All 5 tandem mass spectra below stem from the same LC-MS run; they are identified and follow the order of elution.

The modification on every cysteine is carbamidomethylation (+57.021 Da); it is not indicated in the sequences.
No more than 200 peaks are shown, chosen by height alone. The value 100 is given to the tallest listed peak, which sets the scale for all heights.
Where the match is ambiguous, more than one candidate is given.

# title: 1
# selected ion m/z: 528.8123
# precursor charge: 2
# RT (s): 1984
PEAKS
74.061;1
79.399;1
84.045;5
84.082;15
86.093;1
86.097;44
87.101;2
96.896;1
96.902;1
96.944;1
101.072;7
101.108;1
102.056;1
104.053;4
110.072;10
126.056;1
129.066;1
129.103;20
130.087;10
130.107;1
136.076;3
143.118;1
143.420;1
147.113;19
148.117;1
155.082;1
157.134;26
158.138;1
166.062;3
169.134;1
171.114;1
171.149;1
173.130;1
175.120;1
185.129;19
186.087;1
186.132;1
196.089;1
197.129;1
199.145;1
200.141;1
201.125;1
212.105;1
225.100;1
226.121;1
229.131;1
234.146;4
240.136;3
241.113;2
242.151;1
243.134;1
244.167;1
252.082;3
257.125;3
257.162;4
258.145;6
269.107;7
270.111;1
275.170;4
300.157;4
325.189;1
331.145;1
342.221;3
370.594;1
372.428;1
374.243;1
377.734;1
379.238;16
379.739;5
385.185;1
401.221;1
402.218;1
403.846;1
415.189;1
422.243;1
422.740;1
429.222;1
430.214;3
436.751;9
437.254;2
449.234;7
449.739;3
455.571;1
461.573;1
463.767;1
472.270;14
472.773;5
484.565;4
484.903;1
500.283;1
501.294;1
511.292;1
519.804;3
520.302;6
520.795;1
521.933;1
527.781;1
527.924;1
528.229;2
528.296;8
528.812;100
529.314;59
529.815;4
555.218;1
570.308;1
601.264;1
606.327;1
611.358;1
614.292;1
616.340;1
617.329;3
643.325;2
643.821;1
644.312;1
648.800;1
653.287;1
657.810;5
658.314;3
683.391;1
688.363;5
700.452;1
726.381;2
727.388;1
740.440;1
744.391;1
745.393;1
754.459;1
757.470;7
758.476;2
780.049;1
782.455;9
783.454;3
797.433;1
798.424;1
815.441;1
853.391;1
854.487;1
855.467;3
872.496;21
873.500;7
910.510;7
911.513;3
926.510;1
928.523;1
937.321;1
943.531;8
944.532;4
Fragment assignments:
ion	m/z
y1 +K	147.113
y2 +Q	275.170
y3 +V	374.243
y6 +GRL	700.452
y7 +G	757.470
y7^2	379.238
y8 +D	872.496
y8^2	436.751
y9 +A	943.531
y9^2	472.270
b2 +LA	185.129
b3 +D	300.157
b6 +GGR	570.308
b7 +L	683.391
b8 +V	782.455
b9 +Q	910.510
y1-18	129.103
y1-17	130.087
y2-18	257.162
y2-17	258.145
y7-17	740.440
y8-18	854.487
y8-17	855.467
y9-17	926.510
a2	157.134
a8	754.459
prec-18^2	519.804
prec-17^2	520.302
prec^2	528.812
immonium Q-17	84.045
immonium K-17	84.082
immonium L/I	86.097
immonium Q	101.072
immonium K	101.108
immonium L/I M+1	87.101
y1-18 M+1	130.107
y1 M+1	148.117
a2 M+1	158.138
b2 M+1	186.132
y7^2 M+1	379.739
y8^2 M+1	437.254
y9^2 M+1	472.773
prec^2 M+1	529.314
prec^2 M+2	529.815
y7 M+1	758.476
b8 M+1	783.454
y8 M+1	873.500
b9 M+1	911.513
y9 M+1	944.532
Matches:
1. LADGGRLVQK, near certain, 99%
Modified residues: none; Molecular formula: C45H81N15O14; Theoretical neutral mass: 1055.6087 Da; Protein: NSFL1 cofactor p47 (Nsfl1c, Q9CZ44); Species: Mus musculus; Observed mass: 1055.610 Da; Order not shown by the fragments: G5-R6

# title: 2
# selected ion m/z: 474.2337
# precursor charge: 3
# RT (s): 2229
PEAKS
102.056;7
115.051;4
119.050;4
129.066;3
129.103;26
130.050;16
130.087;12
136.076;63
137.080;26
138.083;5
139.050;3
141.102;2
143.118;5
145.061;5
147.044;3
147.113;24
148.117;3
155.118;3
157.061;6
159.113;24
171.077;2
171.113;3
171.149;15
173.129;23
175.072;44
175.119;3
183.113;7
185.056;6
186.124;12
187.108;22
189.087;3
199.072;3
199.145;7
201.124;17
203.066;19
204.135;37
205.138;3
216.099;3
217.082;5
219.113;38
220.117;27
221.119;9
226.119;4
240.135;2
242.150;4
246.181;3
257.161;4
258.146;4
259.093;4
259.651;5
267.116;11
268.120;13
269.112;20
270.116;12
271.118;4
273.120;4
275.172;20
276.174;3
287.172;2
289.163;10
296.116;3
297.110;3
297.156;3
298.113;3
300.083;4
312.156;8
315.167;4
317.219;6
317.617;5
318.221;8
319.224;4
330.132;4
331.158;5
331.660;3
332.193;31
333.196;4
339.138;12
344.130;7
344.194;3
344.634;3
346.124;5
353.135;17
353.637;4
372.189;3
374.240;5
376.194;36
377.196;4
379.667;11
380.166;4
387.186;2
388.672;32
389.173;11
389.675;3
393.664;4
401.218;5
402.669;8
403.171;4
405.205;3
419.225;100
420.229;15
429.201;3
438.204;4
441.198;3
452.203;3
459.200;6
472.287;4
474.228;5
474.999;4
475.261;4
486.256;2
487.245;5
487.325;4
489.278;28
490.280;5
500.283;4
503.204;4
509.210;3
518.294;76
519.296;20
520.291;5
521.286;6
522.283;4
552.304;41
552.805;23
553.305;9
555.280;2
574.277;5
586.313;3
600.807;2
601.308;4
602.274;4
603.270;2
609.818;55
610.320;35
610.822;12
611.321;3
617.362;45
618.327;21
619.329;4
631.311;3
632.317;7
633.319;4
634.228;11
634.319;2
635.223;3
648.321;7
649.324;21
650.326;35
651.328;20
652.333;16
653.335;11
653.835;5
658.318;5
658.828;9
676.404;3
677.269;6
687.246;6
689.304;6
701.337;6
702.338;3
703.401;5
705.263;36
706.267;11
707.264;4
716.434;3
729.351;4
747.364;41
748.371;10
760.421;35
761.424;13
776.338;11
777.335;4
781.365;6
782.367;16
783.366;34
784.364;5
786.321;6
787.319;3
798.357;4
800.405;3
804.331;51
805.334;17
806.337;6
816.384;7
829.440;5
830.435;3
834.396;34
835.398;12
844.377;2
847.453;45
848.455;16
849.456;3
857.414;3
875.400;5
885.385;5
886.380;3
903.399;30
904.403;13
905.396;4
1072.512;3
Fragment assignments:
ion	m/z
y1 +K	147.113
y2 +G	204.135
y3 +A	275.172
y4 +G	332.193
y5 +S	419.225
y6 +V	518.294
y6^2	259.651
y7 +V	617.362
y8 +V	716.434
y10^2 +RA	472.287
y11^2 +C	552.304
y12^2 +D	609.818
b2 +DS	203.066
b5 +DCR	634.228
b5^2	317.617
b6 +A	705.263
b6^2	353.135
b7 +V	804.331
b7^2	402.669
b8 +V	903.399
b8^2	452.203
y1-18	129.103
y1-17	130.087
y2-18	186.124
y2-17	187.108
y3-18	257.161
y3-17	258.146
y4-17	315.167
y5-18	401.218
y6-18	500.283
y12-18^2	600.807
y12-17^2	601.308
b2-18	185.056
b3-18	300.083
b6-18	687.246
b6-18^2	344.130
b7-18	786.321
b7-18^2	393.664
b8-18	885.385
a2	175.072
a6	677.269
a7	776.338
a8	875.400
int. GA	129.066
int. AV-28	143.118
int. SG	145.061
int. AV	171.113
int. VV-28	171.149
int. VV	199.145
int. SGA	216.099
int. SGAG	273.120
int. CRAV	487.245
int. DCRA	503.204
y1 M+1	148.117
y2 M+1	205.138
y3 M+1	276.174
y4 M+1	333.196
b6-18^2 M+1	344.634
b6^2 M+1	353.637
b7^2 M+1	403.171
y5 M+1	420.229
y6 M+1	519.296
y11^2 M+1	552.805
y11^2 M+2	553.305
y12^2 M+1	610.320
y12^2 M+2	610.822
y12^2 M+3	611.321
b6 M+1	706.267
b6 M+2	707.264
a7 M+1	777.335
b7-18 M+1	787.319
b7 M+1	805.334
b7 M+2	806.337
b8-18 M+1	886.380
b8 M+1	904.403
Matches:
1. DSDCRAVVVSGAGK, near certain, 99%
Modified residues: only the fixed ones; Molecular formula: C56H97N19O22S; Theoretical neutral mass: 1419.6776 Da; Protein: Delta(3,5)-Delta(2,4)-dienoyl-CoA isomerase, mitochondrial (Ech1, O35459); Species: Mus musculus; Observed mass: 1419.679 Da; Order not shown by the fragments: D1-S2
Probably mixed in: LSEELSGGR, 2+, precursor 474.24. Ions: y1 175.119, b2 201.124, y3 289.163, y4 376.194, y5 489.278, y7 747.364, y8 834.396

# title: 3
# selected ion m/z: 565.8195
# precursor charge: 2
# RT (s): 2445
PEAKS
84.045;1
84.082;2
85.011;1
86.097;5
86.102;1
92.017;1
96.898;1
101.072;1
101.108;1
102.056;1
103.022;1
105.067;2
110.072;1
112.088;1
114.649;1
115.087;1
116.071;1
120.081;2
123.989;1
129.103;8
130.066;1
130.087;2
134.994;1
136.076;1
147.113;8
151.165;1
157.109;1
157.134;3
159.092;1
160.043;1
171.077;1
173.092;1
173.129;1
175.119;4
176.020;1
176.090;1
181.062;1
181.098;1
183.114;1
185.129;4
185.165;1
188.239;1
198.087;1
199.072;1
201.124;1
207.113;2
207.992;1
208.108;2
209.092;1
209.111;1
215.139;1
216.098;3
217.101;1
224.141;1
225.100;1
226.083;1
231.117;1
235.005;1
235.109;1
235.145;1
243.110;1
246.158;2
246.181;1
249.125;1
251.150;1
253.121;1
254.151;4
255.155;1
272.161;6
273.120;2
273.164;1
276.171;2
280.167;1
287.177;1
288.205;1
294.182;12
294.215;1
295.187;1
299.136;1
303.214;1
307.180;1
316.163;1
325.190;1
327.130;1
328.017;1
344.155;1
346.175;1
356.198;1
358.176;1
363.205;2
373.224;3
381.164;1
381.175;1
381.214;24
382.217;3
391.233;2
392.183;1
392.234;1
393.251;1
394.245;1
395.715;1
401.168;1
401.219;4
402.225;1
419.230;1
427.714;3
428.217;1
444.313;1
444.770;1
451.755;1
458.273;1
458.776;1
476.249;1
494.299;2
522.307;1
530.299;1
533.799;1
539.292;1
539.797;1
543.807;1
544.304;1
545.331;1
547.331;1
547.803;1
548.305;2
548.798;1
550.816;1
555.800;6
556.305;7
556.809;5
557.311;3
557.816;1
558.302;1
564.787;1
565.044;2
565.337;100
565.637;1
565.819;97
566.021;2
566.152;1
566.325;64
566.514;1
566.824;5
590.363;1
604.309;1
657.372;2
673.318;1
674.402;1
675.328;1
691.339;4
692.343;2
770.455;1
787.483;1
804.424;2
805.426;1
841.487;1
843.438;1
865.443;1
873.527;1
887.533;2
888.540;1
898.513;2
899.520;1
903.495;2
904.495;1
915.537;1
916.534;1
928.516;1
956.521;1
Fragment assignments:
ion	m/z
y1 +R	175.119
y2 +L	288.205
y3 +R	444.313
y5 +TE	674.402
y6 +I	787.483
y6^2	394.245
y8 +GA	915.537
y8^2	458.273
y9^2 +Q	522.307
b2 +SQ	216.098
b3 +G	273.120
b4 +A	344.155
b8	843.438
b9 +L	956.521
y1-18	157.109
y5-17	657.372
y6-17	770.455
y7-17	841.487
y8-17	898.513
b2-18	198.087
b2-17	199.072
b4-17	327.130
a4	316.163
prec^2	565.819
immonium E-18	84.045
immonium L/I	86.097
immonium Q	101.072
immonium E	102.056
immonium R-17	112.088
b2 M+1	217.101
y8^2 M+1	458.776
prec^2 M+1	566.325
prec^2 M+2	566.824
y8-17 M+1	899.520
y8 M+1	916.534
Matches:
1. SQGAITERLR, very likely, 90%
Modified residues: none; Molecular formula: C46H83N17O16; Theoretical neutral mass: 1129.6204 Da; Protein: Receptor expression-enhancing protein 3 (Reep3, Q99KK1); Species: Mus musculus; Observed mass: 1129.624 Da; Order not shown by the fragments: T6-E7
Probably mixed in: QPVLSQTEAR, 2+, precursor 564.81. Ions: y2 246.158, b3 325.190, y4 476.249, y5 604.309, y6 691.339, y7 804.424, y8 903.495

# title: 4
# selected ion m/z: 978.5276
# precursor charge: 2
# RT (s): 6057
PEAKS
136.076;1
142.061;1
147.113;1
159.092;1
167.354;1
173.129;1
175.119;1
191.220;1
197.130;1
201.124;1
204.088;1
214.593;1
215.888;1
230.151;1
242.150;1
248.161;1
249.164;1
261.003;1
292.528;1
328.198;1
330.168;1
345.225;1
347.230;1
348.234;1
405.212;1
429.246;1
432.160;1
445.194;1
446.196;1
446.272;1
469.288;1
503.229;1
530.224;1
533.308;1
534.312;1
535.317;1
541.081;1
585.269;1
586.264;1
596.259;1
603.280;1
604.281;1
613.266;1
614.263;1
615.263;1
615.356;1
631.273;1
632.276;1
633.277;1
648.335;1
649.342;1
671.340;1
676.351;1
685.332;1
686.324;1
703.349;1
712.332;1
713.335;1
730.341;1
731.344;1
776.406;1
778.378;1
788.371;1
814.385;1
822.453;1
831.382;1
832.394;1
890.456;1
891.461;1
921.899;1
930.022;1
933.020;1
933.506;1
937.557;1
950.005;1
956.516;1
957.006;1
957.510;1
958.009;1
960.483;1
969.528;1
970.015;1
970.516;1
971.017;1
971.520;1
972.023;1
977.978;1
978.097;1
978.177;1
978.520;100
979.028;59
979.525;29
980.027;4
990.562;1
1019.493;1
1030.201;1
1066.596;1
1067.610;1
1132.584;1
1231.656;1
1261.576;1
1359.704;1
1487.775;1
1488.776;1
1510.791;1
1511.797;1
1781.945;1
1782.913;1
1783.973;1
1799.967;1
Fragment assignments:
ion	m/z
y1 +R	175.119
y3 +GI	345.225
y4 +T	446.272
y7 +CAV	776.406
y8 +N	890.456
y9 +E	1019.493
y10 +I	1132.584
y11 +V	1231.656
y12 +Q	1359.704
y14 +GA	1487.775
y15^2 +R	822.453
b3 +AAV	242.150
b5 +AR	469.288
b10	937.557
b11 +E	1066.596
b15	1510.791
b18 +TGI	1781.945
y3-17	328.198
y4-17	429.246
y12-18^2	671.340
prec-18^2	969.528
prec-17^2	970.015
y8 M+1	891.461
prec-17^2 M+1	970.516
prec-17^2 M+2	971.017
prec-17^2 M+3	971.520
y14 M+1	1488.776
b15 M+1	1511.797
Matches:
1. AAVARGAQVIENCAVTGIR, near certain, 99%
Modified residues: only the fixed ones; Molecular formula: C81H142N28O26S; Theoretical neutral mass: 1955.0371 Da; Protein: Sarcosine dehydrogenase, mitochondrial (Sardh, Q99LB7); Species: Mus musculus; Observed mass: 1955.041 Da; Order not shown by the fragments: A1-V3, G6-A7, C13-V15, G17-I18

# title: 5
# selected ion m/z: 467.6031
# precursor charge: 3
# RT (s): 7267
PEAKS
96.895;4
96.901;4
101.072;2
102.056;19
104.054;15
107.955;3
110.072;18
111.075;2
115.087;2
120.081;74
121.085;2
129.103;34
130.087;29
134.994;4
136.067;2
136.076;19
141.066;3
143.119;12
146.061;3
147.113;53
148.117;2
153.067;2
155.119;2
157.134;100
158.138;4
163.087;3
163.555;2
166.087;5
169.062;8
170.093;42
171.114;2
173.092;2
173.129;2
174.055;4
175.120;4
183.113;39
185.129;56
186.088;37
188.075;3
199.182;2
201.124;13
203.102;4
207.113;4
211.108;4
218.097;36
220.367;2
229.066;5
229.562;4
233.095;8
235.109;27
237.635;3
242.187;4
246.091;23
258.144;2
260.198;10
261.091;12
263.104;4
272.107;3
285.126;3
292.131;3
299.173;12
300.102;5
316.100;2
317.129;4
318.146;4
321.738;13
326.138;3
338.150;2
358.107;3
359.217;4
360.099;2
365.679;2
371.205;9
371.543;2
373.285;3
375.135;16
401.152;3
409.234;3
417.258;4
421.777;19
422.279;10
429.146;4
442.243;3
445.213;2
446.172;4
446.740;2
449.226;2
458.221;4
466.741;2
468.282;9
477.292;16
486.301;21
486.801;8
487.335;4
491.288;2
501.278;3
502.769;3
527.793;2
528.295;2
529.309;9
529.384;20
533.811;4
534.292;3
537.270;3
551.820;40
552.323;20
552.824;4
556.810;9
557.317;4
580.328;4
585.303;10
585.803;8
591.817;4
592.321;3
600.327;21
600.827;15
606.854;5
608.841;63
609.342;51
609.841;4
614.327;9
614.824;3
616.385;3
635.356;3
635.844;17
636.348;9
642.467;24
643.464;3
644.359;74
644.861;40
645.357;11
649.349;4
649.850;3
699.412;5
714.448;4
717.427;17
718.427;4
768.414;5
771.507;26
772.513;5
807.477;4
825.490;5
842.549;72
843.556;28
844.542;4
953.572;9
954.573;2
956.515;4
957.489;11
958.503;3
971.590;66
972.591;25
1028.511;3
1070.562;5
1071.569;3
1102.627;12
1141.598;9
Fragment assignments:
ion	m/z
y1 +K	147.113
y2 +L	260.198
y3 +I	373.285
y4 +R	529.384
y5 +I	642.467
y5^2	321.738
y6 +E	771.507
y7 +A	842.549
y7^2	421.777
y8 +E	971.590
y8^2	486.301
y9 +M	1102.627
y9^2	551.820
y10^2 +N	608.841
y11^2 +A	644.359
b2 +LA	185.129
b3 +N	299.173
b10	1141.598
y1-18	129.103
y1-17	130.087
y2-18	242.187
y8-18	953.572
y8-18^2	477.292
y10-17^2	600.327
y11-18^2	635.356
y11-17^2	635.844
a2	157.134
int. AN	186.088
int. NM-28	218.097
int. ME-28	233.095
int. NM	246.091
int. ME	261.091
int. ANM	317.129
int. NME	375.135
int. ANME	446.172
immonium E	102.056
immonium M	104.054
y1 M+1	148.117
a2 M+1	158.138
y7^2 M+1	422.279
y8^2 M+1	486.801
y9^2 M+1	552.323
y9^2 M+2	552.824
y10-17^2 M+1	600.827
y10^2 M+1	609.342
y10^2 M+2	609.841
y11-17^2 M+1	636.348
y11^2 M+1	644.861
y6 M+1	772.513
y7 M+1	843.556
y8-18 M+1	954.573
y8 M+1	972.591
Matches:
1. LANMEAEIRILK, near certain, 99%
Modified residues: none; Molecular formula: C61H109N17O18S; Theoretical neutral mass: 1399.7857 Da; Protein: Mannose-binding protein A (Mbl1, P39039); Species: Mus musculus; Observed mass: 1399.787 Da; Order not shown by the fragments: none

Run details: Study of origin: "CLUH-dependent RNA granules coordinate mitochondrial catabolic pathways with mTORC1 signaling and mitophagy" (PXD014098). Derived from Mus musculus. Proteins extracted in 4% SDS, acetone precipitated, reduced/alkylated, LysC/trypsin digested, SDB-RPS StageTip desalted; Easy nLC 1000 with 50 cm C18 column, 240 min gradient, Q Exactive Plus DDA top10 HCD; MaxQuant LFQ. Sample conditions: material: primary hepatocytes; genotype: liver-specific Cluh knockout. The digestion used trypsin. Method used for fragmentation: HCD.